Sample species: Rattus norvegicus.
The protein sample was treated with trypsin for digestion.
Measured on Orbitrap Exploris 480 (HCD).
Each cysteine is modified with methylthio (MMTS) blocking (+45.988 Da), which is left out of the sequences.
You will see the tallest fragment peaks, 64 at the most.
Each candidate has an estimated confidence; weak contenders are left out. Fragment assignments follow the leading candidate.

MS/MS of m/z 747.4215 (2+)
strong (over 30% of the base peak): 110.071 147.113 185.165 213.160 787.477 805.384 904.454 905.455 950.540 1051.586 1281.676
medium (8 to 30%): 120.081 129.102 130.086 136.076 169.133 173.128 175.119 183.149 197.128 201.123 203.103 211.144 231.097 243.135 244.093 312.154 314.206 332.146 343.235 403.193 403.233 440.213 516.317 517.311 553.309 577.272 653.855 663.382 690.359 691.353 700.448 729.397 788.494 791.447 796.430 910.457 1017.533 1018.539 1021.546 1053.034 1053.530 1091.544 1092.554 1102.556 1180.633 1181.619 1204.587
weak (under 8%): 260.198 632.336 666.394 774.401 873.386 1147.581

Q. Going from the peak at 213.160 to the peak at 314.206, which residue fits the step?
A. The residue mass of threonine (T) is 101.048, which matches the gap of 101.046.

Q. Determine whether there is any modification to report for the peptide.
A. No, nothing to report.

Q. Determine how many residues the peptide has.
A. 13 residues in total.

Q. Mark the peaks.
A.
147.113 y_1
260.198 y_2
700.448 y_6
787.477 y_7
950.540 y_8
1051.586 y_9
1180.633 y_10
1281.676 y_11
213.160 b_2
314.206 b_3
129.102 y_1-H2O
130.086 y_1-NH3
632.336 y_11-H2O++
185.165 a_2
332.146 internal TET
136.076 immonium Y

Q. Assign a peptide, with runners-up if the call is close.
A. LVTETYSPVMLIK (near certain)

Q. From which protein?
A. Xaa-Pro aminopeptidase 2 (Xpnpep2, Q99MA2), residues 342 to 354.

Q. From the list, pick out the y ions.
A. y1, y2, y6, y7, y8, y9, y10 and y11.

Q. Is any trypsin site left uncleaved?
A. None were missed.

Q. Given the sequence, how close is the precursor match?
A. From the calculated m/z, 747.4178, an error of +4.9 ppm follows.